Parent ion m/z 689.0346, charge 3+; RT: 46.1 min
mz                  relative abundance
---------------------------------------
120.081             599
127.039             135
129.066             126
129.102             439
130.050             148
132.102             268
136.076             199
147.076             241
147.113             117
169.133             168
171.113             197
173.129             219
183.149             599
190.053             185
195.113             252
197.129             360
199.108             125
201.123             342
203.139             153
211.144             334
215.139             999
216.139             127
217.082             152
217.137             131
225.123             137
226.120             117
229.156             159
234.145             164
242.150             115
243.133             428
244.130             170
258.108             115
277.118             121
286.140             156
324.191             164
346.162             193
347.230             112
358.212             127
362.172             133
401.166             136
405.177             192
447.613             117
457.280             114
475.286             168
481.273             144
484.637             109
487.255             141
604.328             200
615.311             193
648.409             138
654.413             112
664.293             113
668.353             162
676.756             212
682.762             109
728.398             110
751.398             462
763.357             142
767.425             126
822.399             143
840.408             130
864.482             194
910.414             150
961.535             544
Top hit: EIVADDKSFVPLFEQLSK
Probability: 99%
Calculated mass: 2064.0779 Da | Error: +2.0 ppm | Cleavages seen: 9 of 17 | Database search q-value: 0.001 | Observed mass: 2064.082 Da
Fragment annotation:
m/z 147.113: y1
m/z 234.145: y2
m/z 347.230: y3
m/z 475.286: y4
m/z 604.328: y5
m/z 751.398: y6
m/z 864.482: y7
m/z 961.535: y8
m/z 481.273: y8^2
m/z 243.133: b2
m/z 129.102: y1-H2O
m/z 457.280: y4-H2O
m/z 225.123: b2-H2O
m/z 324.191: b3-H2O
m/z 840.408: b8-H2O
m/z 215.139: a2
m/z 286.140: internal VAD
m/z 358.212: internal PLF
m/z 401.166: internal VADD
m/z 405.177: internal FEQ
m/z 487.255: internal PLFE
m/z 615.311: internal PLFEQ
m/z 728.398: internal PLFEQL
m/z 120.081: immonium F

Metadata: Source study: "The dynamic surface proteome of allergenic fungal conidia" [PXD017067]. Conditions of this sample: organism: Alternaria alternata; material: resting conidia. Enzymatic digestion was performed using trypsin. Recorded on Q Exactive.